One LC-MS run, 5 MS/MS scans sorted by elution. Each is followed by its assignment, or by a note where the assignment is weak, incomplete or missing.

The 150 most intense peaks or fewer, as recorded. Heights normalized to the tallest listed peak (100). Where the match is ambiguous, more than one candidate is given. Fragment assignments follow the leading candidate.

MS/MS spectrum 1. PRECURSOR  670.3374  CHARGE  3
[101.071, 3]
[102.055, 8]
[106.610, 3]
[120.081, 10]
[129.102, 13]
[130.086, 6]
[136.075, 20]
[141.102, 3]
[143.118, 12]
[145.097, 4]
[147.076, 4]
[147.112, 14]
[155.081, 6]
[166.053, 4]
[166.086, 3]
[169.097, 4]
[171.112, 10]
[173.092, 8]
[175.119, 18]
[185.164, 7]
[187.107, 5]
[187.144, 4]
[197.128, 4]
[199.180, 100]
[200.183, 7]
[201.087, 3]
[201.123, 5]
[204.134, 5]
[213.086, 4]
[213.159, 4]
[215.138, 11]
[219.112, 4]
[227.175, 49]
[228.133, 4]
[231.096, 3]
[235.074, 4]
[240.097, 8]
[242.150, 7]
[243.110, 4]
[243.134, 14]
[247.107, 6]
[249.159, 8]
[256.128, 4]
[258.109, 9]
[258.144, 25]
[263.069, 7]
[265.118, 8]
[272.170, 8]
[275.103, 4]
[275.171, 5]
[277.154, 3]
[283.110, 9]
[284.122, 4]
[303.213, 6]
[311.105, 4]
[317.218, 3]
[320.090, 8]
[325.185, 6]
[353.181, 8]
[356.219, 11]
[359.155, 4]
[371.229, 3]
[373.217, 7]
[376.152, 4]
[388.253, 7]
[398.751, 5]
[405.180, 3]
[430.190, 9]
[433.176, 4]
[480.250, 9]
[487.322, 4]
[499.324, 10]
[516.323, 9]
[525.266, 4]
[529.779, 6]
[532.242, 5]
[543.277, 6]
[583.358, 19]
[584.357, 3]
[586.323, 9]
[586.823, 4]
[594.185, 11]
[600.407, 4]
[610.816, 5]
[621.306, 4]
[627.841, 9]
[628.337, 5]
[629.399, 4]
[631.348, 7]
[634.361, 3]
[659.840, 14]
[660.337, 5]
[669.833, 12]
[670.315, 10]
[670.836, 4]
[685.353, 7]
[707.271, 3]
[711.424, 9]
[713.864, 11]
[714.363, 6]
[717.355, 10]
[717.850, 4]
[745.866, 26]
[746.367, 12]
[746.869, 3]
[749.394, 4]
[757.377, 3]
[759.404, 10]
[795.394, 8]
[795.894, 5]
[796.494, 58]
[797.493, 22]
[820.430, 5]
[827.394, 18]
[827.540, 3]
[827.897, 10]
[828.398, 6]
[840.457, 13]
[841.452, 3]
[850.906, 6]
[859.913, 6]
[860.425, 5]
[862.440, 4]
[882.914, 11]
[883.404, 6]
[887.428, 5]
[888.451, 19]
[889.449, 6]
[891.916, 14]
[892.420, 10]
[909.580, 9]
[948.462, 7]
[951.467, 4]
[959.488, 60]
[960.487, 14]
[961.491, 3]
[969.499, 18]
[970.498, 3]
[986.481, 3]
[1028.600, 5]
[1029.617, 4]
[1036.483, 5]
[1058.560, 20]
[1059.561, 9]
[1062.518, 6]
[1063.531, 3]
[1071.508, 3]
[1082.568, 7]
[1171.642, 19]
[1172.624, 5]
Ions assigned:
y1 175.119
y2 303.213
y4 516.323
y5 631.348
y6 759.404
y7 888.451
y8 959.488
y8²⁺ 480.250
y9 1058.560
y9²⁺ 529.779
y10 1171.642
y10²⁺ 586.323
y11²⁺ 659.840
y12²⁺ 717.355
y13²⁺ 745.866
y14²⁺ 827.394
y15²⁺ 891.916
y16²⁺ 948.462
b2 227.175
b3 356.219
y11-CH4SO²⁺ 627.841
y12-CH4SO²⁺ 685.353
y13-CH4SO²⁺ 713.864
y14-CH4SO²⁺ 795.394
y15-CH4SO²⁺ 859.913
y15-H2O²⁺ 882.914
y15-NH3²⁺ 883.404
a2 199.180
int. VA-CO 143.118
int. VA 171.112
int. AE-CO 173.092
int. LV-CO 185.164
int. AE 201.087
int. LV 213.159
int. LE-CO 215.138
int. N[Deamidated]M[Oxidation]-CO 235.074
int. EQ-H2O 240.097
int. LE 243.134
int. EQ 258.109
int. N[Deamidated]M[Oxidation] 263.069
int. GN[Deamidated]M[Oxidation] 320.090
int. N[Deamidated]M[Oxidation]L 376.152
int. GN[Deamidated]M[Oxidation]L 433.176
Imm-Q 101.071
Imm-E 102.055
Imm-Y 136.075
a2 13C 200.183
y10²⁺ 13C 586.823
y11-CH4SO²⁺ 13C 628.337
y11²⁺ 13C 660.337
y13-CH4SO²⁺ 13C 714.363
y13²⁺ 13C 746.367
y13²⁺ 13C2 746.869
y14-CH4SO²⁺ 13C 795.894
y14²⁺ 13C 827.897
y14²⁺ 13C2 828.398
y7 13C 889.449
y15²⁺ 13C 892.420
y8 13C 960.487
y8 13C2 961.491
y9 13C 1059.561
Top hit: LLEYGN[Deamidated]M[Oxidation]LVAEQDNVKR (very strong, 99%)

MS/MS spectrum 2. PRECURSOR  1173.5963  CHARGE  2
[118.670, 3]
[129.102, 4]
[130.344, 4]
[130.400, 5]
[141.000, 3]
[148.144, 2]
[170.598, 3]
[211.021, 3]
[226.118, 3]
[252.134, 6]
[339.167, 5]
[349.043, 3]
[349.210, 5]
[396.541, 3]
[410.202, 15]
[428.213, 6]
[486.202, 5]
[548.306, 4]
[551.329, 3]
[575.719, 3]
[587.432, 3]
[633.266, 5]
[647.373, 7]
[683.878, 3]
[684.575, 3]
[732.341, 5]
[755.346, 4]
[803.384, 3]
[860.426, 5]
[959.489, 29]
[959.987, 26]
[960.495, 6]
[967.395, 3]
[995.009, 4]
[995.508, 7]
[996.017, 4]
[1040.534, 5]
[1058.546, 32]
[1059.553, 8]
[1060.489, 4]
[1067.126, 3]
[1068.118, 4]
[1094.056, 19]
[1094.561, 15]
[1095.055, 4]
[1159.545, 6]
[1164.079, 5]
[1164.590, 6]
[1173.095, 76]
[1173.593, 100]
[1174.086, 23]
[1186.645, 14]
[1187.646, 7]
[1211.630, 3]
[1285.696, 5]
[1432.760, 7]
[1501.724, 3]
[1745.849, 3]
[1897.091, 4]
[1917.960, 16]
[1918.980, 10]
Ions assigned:
y3 349.210
y5 548.306
y6 647.373
y11 1058.546
y12 1186.645
y13 1285.696
y14 1432.760
y18 1917.960
y18²⁺ 959.489
y19²⁺ 995.009
y21²⁺ 1094.056
b5 428.213
b10 1060.489
b11 1159.545
y1-H2O 129.102
y11-H2O 1040.534
b4-H2O 339.167
b5-H2O 410.202
prec-H2O²⁺ 1164.079
prec²⁺ 1173.095
int. PQ 226.118
int. PQME 486.202
int. PQMEF 633.266
int. PQMEFV 732.341
y18²⁺ 13C 959.987
y18²⁺ 13C2 960.495
y19²⁺ 13C 995.508
y19²⁺ 13C2 996.017
y11 13C 1059.553
y21²⁺ 13C 1094.561
y21²⁺ 13C2 1095.055
prec-H2O²⁺ 13C 1164.590
prec²⁺ 13C 1173.593
prec²⁺ 13C2 1174.086
y12 13C 1187.646
Top hit: ASPTAPQMEFVKPAGADVQATTK with an M+1 precursor (strong, 90%)

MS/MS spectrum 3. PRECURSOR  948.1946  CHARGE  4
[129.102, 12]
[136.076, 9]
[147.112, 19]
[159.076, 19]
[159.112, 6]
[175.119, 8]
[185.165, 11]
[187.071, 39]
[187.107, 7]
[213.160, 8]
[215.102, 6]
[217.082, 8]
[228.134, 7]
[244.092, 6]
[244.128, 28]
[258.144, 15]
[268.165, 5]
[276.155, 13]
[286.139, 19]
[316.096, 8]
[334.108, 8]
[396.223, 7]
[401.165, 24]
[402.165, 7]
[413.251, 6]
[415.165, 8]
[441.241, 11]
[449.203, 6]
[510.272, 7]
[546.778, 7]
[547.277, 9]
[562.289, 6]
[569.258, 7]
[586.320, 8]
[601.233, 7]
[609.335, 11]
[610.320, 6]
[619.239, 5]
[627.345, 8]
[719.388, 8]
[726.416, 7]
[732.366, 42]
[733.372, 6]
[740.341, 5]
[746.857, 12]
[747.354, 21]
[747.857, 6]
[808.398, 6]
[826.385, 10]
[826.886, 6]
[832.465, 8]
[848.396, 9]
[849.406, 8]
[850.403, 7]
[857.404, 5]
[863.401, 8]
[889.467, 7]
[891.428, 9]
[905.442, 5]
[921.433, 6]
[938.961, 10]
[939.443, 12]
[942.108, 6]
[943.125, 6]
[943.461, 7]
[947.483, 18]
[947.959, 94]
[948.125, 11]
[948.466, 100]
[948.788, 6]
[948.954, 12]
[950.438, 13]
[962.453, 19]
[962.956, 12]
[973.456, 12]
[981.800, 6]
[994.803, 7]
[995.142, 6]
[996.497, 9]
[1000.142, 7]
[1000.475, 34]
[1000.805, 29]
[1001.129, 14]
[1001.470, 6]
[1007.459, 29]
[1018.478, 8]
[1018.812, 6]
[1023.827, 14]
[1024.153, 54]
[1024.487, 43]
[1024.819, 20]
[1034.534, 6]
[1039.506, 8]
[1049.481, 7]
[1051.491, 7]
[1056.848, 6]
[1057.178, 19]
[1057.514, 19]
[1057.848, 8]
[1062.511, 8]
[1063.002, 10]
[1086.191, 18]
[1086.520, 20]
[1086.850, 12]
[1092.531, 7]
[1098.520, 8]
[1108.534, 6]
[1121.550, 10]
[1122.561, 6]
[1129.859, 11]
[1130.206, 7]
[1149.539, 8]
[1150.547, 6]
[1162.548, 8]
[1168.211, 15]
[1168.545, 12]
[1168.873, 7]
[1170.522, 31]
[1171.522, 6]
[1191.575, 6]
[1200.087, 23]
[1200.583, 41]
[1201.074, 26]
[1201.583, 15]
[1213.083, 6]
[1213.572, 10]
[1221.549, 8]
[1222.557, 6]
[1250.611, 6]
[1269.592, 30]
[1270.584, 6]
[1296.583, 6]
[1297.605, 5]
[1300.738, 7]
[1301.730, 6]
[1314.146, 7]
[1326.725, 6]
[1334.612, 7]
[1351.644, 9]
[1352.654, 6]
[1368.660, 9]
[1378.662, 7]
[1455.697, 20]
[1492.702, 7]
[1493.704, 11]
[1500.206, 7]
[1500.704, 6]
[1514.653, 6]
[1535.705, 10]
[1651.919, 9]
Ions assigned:
y1 147.112
y2 276.155
y6 719.388
y7 832.465
y9 1034.534
y10 1121.550
y11 1250.611
y12 1351.644
y16²⁺ 891.428
y18²⁺ 996.497
y20²⁺ 1108.534
y22²⁺ 1200.583
y24²⁺ 1314.146
y25²⁺ 1378.662
y26³⁺ 943.125
y28²⁺ 1500.206
y28³⁺ 1000.475
y29²⁺ 1535.705
y29³⁺ 1024.153
y30³⁺ 1057.178
y31³⁺ 1086.191
y32³⁺ 1129.859
y33³⁺ 1168.211
b2 187.071
b3 286.139
b4 401.165
b6 619.239
b25²⁺ 1269.592
y1-H2O 129.102
y4-NH3²⁺ 244.128
y12-NH3 1334.612
y17-H2O²⁺ 938.961
y17-NH3²⁺ 939.443
y22-H2O²⁺ 1191.575
b6-H2O 601.233
a2 159.076
a3 258.144
int. SV-CO 159.112
int. IV-CO 185.165
int. SV 187.107
int. IV 213.160
int. VD 215.102
int. DT 217.082
int. NL 228.134
int. EN 244.092
int. DMS-H2O 316.096
int. DMS 334.108
b4 13C 402.165
y26³⁺ 13C 943.461
y28³⁺ 13C 1000.805
y29³⁺ 13C 1024.487
y29³⁺ 13C2 1024.819
y30³⁺ 13C 1057.514
y30³⁺ 13C2 1057.848
y31³⁺ 13C 1086.520
y31³⁺ 13C2 1086.850
y10 13C 1122.561
y33³⁺ 13C 1168.545
y33³⁺ 13C2 1168.873
y22²⁺ 13C 1201.074
y22²⁺ 13C2 1201.583
y12 13C 1352.654
y28²⁺ 13C 1500.704
Top hit: DAVDMSVAGDAENLPSHSPIVN[Deamidated]DTTESSDISKLDEK with an M+2 precursor (weak, 45%); else DAVDMSVAGDAEN[Deamidated]LPSHSPIVNDTTESSDISKLDEK with an M+2 precursor (very weak, 20%); else DAVDMSVAGDAENLPSHSPIVNDTTESSDISKLDEK with an M+3 precursor (very weak, 20%)
Deamidation and a 13C precursor both add about 1 Da.

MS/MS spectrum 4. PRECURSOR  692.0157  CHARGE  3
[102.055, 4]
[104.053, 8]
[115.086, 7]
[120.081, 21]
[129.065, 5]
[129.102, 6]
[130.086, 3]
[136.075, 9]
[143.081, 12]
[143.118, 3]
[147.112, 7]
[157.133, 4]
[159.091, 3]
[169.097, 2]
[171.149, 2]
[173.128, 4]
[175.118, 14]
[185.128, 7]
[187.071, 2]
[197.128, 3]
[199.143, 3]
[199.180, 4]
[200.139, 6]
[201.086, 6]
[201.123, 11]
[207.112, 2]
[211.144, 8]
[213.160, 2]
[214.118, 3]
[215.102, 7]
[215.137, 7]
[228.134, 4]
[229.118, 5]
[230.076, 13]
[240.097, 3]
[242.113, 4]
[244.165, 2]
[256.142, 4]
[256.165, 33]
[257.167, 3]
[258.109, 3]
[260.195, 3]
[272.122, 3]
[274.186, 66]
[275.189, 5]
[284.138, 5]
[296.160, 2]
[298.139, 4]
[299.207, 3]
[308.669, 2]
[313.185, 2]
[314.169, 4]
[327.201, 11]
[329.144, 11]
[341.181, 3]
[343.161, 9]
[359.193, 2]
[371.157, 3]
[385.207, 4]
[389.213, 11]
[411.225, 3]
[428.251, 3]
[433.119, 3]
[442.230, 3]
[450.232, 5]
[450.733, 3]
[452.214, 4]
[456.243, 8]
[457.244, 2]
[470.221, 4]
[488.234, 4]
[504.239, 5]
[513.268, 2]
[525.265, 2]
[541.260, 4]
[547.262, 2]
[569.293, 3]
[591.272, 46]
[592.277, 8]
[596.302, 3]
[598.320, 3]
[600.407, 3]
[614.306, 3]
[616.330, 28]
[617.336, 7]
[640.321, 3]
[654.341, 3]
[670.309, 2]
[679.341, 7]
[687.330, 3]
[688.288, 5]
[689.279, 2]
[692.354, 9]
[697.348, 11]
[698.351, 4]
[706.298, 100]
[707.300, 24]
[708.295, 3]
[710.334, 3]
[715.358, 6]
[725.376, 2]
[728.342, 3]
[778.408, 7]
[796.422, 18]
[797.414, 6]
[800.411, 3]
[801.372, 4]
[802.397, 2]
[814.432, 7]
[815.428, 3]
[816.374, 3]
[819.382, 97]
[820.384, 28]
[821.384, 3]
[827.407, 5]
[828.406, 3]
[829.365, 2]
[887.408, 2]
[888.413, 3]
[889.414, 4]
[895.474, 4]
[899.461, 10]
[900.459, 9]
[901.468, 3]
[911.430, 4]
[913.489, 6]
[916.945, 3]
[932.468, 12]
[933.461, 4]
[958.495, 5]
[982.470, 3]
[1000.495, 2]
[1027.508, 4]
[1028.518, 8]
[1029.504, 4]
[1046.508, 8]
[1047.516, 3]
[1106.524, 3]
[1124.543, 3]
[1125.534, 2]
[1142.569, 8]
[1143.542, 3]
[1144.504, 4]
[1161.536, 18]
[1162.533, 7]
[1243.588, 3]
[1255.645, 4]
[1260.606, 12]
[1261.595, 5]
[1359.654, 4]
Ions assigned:
y1 175.118
y2 274.186
y3 389.213
y4 504.239
y5 591.272
y6 706.298
y7 819.382
y8 932.468
y9 1046.508
y10 1161.536
y11 1260.606
b2 143.081
b3 256.165
b4 327.201
b5 456.243
b6 513.268
b7 614.306
b8 715.358
b9 814.432
b10 913.489
b11 1028.518
b12 1142.569
b13 1255.645
y6-H2O 688.288
y6-NH3 689.279
y7-H2O 801.372
y10-NH3 1144.504
y11-NH3 1243.588
b7-H2O 596.302
b8-H2O 697.348
b9-H2O 796.422
b12-H2O 1124.543
a2 115.086
a4 299.207
a5 428.251
int. AL-CO 157.133
int. VV-CO 171.149
int. TV-CO 173.128
int. AL 185.128
int. EG 187.071
int. VV 199.143
int. NL-CO 200.139
int. AE 201.086
int. TV 201.123
int. VD 215.102
int. NL 228.134
int. LD 229.118
int. DN 230.076
int. AEG-H2O 240.097
int. AEG 258.109
int. LAE-H2O 296.160
int. LAE 314.169
int. VDN 329.144
int. DNL 343.161
int. GTTV 359.193
int. ALAE 385.207
int. DSDD 433.119
int. VDNL 442.230
Imm-E 102.055
b3 13C 257.167
y2 13C 275.189
b5 13C 457.244
y5 13C 592.277
b8-H2O 13C 698.351
y6 13C 707.300
b9 13C 815.428
y7 13C 820.384
y7 13C2 821.384
y9 13C 1047.516
y10 13C 1162.533
Top hit: AALAEGTTVVDNLLDSDDVR (very strong, 99%)

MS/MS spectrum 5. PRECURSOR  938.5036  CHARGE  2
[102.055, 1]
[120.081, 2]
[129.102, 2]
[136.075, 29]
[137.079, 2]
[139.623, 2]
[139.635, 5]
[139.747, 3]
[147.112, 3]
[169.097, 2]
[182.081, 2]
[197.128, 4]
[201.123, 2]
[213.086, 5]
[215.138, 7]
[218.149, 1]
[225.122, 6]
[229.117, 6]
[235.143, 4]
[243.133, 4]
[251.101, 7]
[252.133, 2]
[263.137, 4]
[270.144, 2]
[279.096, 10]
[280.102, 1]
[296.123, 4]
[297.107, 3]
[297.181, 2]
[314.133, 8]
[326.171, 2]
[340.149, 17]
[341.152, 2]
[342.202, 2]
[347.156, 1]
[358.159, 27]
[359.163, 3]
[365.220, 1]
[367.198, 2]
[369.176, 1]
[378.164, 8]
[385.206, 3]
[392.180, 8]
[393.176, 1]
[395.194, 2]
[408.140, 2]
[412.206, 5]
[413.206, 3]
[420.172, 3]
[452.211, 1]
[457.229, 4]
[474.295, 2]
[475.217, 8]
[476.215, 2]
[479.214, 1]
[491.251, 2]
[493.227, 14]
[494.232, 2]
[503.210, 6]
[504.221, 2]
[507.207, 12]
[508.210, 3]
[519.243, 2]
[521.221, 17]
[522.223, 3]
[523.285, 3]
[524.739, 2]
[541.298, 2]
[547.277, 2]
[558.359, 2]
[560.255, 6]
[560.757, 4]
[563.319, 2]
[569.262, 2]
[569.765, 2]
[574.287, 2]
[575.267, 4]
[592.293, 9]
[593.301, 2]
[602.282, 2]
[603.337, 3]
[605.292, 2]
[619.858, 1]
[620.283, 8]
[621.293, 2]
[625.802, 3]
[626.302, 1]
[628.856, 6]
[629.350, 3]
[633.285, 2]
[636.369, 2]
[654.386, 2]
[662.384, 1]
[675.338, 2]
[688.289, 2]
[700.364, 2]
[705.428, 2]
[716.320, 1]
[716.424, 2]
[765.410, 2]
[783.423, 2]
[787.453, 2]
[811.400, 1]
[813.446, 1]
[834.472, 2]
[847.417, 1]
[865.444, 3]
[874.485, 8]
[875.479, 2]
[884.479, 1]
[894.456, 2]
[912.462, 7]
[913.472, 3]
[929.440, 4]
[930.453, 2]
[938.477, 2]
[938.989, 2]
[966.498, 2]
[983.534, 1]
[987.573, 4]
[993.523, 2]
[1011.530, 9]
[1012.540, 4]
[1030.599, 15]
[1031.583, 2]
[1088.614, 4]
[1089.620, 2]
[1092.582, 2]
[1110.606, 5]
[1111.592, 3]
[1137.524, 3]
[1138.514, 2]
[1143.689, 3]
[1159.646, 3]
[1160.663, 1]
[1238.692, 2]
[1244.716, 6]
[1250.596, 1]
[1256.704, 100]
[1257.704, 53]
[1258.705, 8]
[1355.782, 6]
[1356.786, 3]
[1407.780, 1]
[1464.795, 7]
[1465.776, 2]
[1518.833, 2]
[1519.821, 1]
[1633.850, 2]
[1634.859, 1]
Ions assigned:
y1 147.112
y4 474.295
y5 603.337
y7 787.453
y8 874.485
y9 987.573
y10 1088.614
y11 1159.646
y12 1256.704
y12²⁺ 628.856
y13 1355.782
y14 1518.833
y15 1633.850
b2 243.133
b3 358.159
b4 521.221
b5 620.283
y1-H2O 129.102
y12-H2O 1238.692
b2-H2O 225.122
b3-H2O 340.149
b4-H2O 503.210
b5-H2O 602.282
a1 102.055
a2 215.138
a4 493.227
a5 592.293
int. PA 169.097
int. VP 197.128
int. IS 201.123
int. LD 229.117
int. YV-CO 235.143
int. DY-CO 251.101
int. PAT-H2O 252.133
int. YV 263.137
int. PAT 270.144
int. DY 279.096
int. DYV 378.164
int. LDY 392.180
int. EEVV 457.229
int. DYVP 475.217
int. LDYV 491.251
int. PATISA 541.298
Imm-Y 136.075
Imm-Y 13C 137.079
int. DY 13C 280.102
b3-H2O 13C 341.152
b3 13C 359.163
int. DYVP 13C 476.215
a4 13C 494.232
b4 13C 522.223
a5 13C 593.301
y10 13C 1089.620
y12 13C 1257.704
y12 13C2 1258.705
y13 13C 1356.786
y15 13C 1634.859
Top hit: Q[Deamidated]LDYVPATISALEEVVK (very strong, 99%)

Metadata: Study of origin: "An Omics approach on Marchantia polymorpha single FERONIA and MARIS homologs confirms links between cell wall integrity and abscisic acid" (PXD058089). Sample from Marchantia polymorpha. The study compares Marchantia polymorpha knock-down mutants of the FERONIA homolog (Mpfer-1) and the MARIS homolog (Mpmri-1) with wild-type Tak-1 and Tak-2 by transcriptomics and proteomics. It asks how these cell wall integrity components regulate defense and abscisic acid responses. Thalli with rhizoids ground, urea/DTT extraction, chloroform-methanol precipitation, trypsin digest; pooled library SCX StageTip fractionation; EASY-nLC 1200 C18 nanoLC, Q Exactive Plus, data-dependent Top15 HCD. The sample: run type: fraction series; material: thallus with rhizoids; pooled conditions: Tak-1, Tak-2, Mpfer-1, Mpmri-1; extract: strong cation exchange fractionation; fraction: SCX fraction 5. Proteins were digested with trypsin. Tandem mass spectra were obtained on Q Exactive Plus by means of HCD fragmentation.